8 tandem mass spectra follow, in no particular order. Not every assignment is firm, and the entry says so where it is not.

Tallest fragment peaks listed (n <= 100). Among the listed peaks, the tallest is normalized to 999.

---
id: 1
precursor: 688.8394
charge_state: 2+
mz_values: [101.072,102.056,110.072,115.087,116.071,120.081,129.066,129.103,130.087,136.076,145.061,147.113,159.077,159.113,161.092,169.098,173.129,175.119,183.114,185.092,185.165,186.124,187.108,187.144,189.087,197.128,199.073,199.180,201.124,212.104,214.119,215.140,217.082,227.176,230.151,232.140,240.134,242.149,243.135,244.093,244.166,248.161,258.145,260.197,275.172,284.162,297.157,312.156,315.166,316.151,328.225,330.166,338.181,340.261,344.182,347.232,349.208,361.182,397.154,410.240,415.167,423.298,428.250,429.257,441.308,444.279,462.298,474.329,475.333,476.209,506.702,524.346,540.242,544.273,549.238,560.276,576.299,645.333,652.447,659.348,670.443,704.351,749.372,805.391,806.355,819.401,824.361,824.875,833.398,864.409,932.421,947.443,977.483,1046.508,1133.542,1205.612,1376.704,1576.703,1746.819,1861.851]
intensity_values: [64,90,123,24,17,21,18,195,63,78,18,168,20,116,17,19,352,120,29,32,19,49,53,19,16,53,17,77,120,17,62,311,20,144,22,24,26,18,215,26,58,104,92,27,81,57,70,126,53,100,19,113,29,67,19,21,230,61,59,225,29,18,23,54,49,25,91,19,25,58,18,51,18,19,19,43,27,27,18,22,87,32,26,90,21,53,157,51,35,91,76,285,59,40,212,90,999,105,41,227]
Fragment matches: {"147.113": "y1 +K", "260.197": "y2 +L", "347.232": "y3 +S", "576.299": "y5 +ND", "704.351": "y6 +Q", "833.398": "y7 +E", "947.443": "y8 +N", "1046.508": "y9 +V", "1133.542": "y10 +S", "243.135": "b2 +LE", "330.166": "b3 +S", "129.103": "y1-H2O", "130.087": "y1-NH3", "312.156": "b3-H2O", "215.140": "a2", "316.151": "int. ESV", "101.072": "imm Q", "102.056": "imm E"}
Call: LESVNEQNDSLK at M+1 (99%)
Share of listed intensity explained: 27%; Cleavages seen: 9 of 11; Protein match: Uncharacterized protein (Tb10.70.6570, Q38C95)

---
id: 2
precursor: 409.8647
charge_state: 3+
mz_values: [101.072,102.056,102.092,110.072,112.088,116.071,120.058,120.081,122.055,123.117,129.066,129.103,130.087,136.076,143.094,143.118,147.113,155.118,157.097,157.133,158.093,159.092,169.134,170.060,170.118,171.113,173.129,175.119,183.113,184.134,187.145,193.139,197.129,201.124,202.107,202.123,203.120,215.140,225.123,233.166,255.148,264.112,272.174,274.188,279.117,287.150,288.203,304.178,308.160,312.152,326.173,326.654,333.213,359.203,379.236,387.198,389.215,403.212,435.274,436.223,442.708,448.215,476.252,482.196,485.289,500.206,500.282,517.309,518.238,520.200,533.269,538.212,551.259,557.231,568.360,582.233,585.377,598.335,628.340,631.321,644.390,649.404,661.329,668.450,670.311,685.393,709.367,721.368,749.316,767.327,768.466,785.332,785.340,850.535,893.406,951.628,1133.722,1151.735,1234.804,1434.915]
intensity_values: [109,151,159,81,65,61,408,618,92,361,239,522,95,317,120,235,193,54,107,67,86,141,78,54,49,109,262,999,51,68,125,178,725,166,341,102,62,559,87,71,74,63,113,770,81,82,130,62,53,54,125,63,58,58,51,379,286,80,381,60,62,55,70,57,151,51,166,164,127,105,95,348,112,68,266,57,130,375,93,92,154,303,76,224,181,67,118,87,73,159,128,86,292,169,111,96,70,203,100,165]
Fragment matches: {"175.119": "y1 +R", "274.188": "y2 +V", "500.206": "y4 +SD[Cation:Al]", "557.231": "y5 +G", "279.117": "y5++", "670.311": "y6 +L", "785.340": "y7 +D", "442.708": "y8++ +V", "158.093": "y1-NH3", "482.196": "y4-H2O", "326.654": "y6-H2O++", "767.327": "y7-H2O", "225.123": "b2-H2O", "326.173": "b3-H2O", "102.056": "a1", "215.140": "a2", "112.088": "imm R-NH3"}
Call: EITVDLGSDVR + an aluminium ion in place of three protons (+23.958 Da) (site open) (90%)
Protein match: ATP-dependent 6-phosphofructokinase (pfk, O15648)

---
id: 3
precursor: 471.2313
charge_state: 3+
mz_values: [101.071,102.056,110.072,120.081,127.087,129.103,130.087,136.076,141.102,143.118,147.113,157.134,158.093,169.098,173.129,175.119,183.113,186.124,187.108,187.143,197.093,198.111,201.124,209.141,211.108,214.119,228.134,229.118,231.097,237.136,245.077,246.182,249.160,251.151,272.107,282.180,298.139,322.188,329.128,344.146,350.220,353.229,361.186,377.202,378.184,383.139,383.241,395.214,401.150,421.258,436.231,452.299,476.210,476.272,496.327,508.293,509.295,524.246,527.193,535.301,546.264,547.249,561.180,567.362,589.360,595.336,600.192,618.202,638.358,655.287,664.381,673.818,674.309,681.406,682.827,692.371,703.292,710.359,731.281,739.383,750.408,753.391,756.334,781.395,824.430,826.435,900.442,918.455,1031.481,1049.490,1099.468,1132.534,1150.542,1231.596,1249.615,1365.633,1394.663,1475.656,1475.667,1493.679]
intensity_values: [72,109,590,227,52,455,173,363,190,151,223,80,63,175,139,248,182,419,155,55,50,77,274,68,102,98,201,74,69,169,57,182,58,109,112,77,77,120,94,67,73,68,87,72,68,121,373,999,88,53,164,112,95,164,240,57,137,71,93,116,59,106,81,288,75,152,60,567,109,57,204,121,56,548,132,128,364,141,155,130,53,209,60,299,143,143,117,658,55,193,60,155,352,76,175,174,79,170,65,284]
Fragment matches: {"147.113": "y1 +K", "246.182": "y2 +V", "383.241": "y3 +H", "496.327": "y4 +L", "567.362": "y5 +A", "681.406": "y6 +N", "272.107": "b2 +C[Pyro-carbamidomethyl]K", "401.150": "b3 +E", "561.180": "b4 +C[Carbamidomethyl]", "618.202": "b5 +G", "731.281": "b6 +I", "129.103": "y1-H2O", "130.087": "y1-NH3", "664.381": "y6-NH3", "383.139": "b3-H2O", "600.192": "b5-H2O", "703.292": "a6", "322.188": "int. ALH", "350.220": "int. LHV", "421.258": "int. ALHV", "436.231": "int. NALH", "102.056": "imm E", "110.072": "imm H"}
Call: C[Pyro-carbamidomethyl]KEC[Carbamidomethyl]GINALHVK (75%); something else (25%)

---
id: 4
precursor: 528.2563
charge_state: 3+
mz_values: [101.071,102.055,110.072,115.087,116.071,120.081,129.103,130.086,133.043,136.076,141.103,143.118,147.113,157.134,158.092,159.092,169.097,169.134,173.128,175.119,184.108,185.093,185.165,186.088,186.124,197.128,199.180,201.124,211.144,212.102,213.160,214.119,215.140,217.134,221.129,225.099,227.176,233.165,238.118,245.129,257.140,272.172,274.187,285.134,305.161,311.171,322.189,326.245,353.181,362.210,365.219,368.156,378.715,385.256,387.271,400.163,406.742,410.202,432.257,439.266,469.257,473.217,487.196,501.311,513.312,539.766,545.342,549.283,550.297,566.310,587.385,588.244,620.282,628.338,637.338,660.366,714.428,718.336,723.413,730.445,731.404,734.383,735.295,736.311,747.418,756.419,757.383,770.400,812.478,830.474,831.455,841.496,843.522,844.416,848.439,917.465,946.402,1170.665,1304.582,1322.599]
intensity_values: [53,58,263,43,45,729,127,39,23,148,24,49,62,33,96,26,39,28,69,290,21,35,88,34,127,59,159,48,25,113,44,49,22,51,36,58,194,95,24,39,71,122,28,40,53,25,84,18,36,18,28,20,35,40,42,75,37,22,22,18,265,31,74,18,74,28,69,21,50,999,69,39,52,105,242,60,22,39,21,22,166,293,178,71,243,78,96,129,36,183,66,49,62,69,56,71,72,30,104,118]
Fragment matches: {"175.119": "y1 +R", "322.189": "y2 +F", "469.257": "y3 +F", "566.310": "y4 +P", "637.338": "y5 +A", "848.439": "y7 +PN", "718.336": "y12++", "473.217": "b4", "620.282": "b5 +F", "368.156": "b6++ +D", "946.402": "b8 +PN", "158.092": "y1-NH3", "305.161": "y2-NH3", "549.283": "y4-NH3", "221.129": "a2", "400.163": "int. HFD", "487.196": "int. SHFD", "110.072": "imm H", "120.081": "imm F"}
Call: FTSHFDPNAPFFR (90%)
Share of listed intensity explained: 39%; Cleavages seen: 9 of 12; Protein match: Fatty acid desaturase, putative (10C8.340, Q587G0)

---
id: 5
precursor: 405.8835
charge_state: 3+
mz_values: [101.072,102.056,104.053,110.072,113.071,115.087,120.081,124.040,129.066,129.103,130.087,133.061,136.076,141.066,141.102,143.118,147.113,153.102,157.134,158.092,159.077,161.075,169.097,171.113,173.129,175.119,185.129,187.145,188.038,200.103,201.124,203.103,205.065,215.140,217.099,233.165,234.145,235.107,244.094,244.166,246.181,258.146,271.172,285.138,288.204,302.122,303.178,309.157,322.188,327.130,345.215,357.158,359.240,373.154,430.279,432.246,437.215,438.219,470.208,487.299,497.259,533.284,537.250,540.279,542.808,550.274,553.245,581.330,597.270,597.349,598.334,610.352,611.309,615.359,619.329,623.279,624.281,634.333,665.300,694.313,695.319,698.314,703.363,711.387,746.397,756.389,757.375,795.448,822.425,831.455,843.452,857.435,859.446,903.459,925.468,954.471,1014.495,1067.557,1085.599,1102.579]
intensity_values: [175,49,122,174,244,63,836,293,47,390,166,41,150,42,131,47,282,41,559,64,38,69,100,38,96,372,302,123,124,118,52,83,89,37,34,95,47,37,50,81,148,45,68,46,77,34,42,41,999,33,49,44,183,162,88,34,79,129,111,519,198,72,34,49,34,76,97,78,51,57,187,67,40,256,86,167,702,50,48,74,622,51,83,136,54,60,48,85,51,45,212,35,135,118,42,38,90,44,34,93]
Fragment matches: {"175.119": "y1 +R", "303.178": "y2 +Q", "497.259": "y4 +GH", "610.352": "y5 +L", "711.387": "y6 +T", "954.471": "y8 +DQ", "1067.557": "y9 +L", "158.092": "y1-NH3", "822.425": "y7-NH3", "757.375": "b7-H2O", "233.165": "a2", "101.072": "imm Q", "110.072": "imm H", "120.081": "imm F"}
Call: FLDQTLGHQR at M+1 (80%); something else (20%)

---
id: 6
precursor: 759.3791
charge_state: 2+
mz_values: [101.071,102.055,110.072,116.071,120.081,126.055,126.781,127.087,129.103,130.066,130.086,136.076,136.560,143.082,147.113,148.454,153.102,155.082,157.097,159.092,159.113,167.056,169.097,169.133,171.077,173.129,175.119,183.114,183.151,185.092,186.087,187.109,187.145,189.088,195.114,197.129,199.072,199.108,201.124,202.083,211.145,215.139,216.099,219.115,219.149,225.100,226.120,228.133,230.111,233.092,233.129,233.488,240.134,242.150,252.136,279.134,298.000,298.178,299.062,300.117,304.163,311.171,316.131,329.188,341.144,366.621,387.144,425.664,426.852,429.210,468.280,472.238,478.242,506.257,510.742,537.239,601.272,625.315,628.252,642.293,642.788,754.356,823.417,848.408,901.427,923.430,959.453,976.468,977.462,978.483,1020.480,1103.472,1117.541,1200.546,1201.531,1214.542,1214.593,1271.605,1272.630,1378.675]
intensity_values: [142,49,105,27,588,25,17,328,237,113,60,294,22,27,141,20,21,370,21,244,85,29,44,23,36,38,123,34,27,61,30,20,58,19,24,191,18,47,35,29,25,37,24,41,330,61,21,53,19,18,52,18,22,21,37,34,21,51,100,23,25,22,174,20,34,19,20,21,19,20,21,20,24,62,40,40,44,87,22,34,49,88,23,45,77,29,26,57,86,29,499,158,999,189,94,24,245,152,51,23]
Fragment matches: {"147.113": "y1 +K", "537.239": "y5", "923.430": "y9", "1020.480": "y10 +P", "510.742": "y10++", "1117.541": "y11 +P", "1214.593": "y12 +P", "1271.605": "y13 +G", "304.163": "b3 +FVG", "129.103": "y1-H2O", "130.086": "y1-NH3", "219.149": "a2", "240.134": "int. PAA", "252.136": "int. GPP", "120.081": "imm F"}
Call: FVGPPPAAMLSMGS[Formyl]K (45%); FVGPPPAAMLS[Formyl]MGSK (40%); something else (15%)
Protein match: 3-methylcrotonyl-CoA carboxylase, putative (Tb08.10K10.840, Q57YQ4)

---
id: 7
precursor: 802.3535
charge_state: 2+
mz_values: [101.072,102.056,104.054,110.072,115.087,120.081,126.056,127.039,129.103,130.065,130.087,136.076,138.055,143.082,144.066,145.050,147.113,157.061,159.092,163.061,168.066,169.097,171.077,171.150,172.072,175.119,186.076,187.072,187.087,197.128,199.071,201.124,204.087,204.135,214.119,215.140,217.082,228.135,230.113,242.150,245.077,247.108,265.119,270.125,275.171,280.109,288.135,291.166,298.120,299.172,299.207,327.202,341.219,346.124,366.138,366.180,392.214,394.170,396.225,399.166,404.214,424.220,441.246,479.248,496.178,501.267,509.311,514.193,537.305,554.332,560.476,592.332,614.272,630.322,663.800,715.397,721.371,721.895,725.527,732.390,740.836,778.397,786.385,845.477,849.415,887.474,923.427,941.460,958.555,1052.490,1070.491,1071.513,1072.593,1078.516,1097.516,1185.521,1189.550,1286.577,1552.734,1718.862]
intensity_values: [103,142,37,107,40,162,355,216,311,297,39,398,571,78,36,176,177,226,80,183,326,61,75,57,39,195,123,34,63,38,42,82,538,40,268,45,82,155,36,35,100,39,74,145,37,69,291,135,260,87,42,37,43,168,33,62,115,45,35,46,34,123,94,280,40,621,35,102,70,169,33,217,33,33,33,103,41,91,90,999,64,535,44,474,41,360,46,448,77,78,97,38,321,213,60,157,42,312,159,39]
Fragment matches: {"147.113": "y1 +K", "204.135": "y2 +G", "291.166": "y3 +S", "392.214": "y4 +T", "479.248": "y5 +S", "592.332": "y6 +L", "721.371": "y7 +E", "778.397": "y8 +G", "941.460": "y9 +Y", "1070.491": "y10 +E", "1185.521": "y11 +D", "1286.577": "y12 +T", "129.103": "y1-H2O", "130.087": "y1-NH3", "1052.490": "y10-H2O", "298.120": "b2-H2O", "399.166": "b3-H2O", "514.193": "b4-H2O", "102.056": "a1", "288.135": "a2", "346.124": "int. TDE", "136.076": "imm Y", "159.092": "imm W"}
Call: EWTDEYGELSTSGK at M+2 (99%)
Share of listed intensity explained: 30%; Cleavages seen: 12 of 13; Protein match: Uncharacterized protein (Tb05.29K2.610, Q57VW3)

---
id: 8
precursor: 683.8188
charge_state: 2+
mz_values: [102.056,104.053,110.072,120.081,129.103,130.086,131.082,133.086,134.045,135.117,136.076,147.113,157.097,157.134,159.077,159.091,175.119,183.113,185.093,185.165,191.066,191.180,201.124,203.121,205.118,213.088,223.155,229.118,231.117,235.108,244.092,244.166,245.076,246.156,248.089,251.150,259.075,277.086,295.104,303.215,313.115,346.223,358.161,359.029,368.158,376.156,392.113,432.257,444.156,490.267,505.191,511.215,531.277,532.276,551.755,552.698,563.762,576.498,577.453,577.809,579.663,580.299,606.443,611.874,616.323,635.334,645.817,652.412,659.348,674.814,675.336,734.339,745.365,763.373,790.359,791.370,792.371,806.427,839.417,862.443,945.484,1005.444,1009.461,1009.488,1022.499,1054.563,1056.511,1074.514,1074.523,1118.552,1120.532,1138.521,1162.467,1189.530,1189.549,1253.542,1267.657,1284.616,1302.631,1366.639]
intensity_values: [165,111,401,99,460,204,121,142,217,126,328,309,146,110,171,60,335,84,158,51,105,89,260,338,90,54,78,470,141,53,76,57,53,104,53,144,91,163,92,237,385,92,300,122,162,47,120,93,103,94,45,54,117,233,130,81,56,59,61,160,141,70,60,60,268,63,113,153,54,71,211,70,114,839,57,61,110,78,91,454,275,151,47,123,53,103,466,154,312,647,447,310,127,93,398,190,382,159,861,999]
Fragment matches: {"147.113": "y1 +K", "303.215": "y2 +R", "432.257": "y3 +E", "763.373": "y5 +EW[Oxidation]", "862.443": "y6 +V", "1138.521": "y8 +EM[Oxidation]", "1253.542": "y9 +D", "229.118": "b2 +LD", "358.161": "b3 +E", "129.103": "y1-H2O", "130.086": "y1-NH3", "616.323": "y4-H2O", "745.365": "y5-H2O", "945.484": "y7-CH4SO", "1074.523": "y8-CH4SO", "1189.549": "y9-CH4SO", "201.124": "a2", "674.814": "precursor-H2O++", "1366.639": "precursor", "376.156": "int. EM[Oxidation]V", "392.113": "int. DEM[Oxidation]", "102.056": "imm E", "104.053": "imm M", "159.091": "imm W"}
Call: LDEM[Oxidation]VEW[Oxidation]ERK (75%); something else (25%)

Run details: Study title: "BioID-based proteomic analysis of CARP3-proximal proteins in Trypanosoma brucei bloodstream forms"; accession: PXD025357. The sample was sourced from Trypanosoma brucei. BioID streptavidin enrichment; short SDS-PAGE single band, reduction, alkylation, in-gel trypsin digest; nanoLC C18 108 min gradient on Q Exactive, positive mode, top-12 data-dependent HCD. Protein digestion was performed with trypsin. The instrument used was Q Exactive. Fragment peaks have been charge-reduced to 1+ wherever their charge could be determined.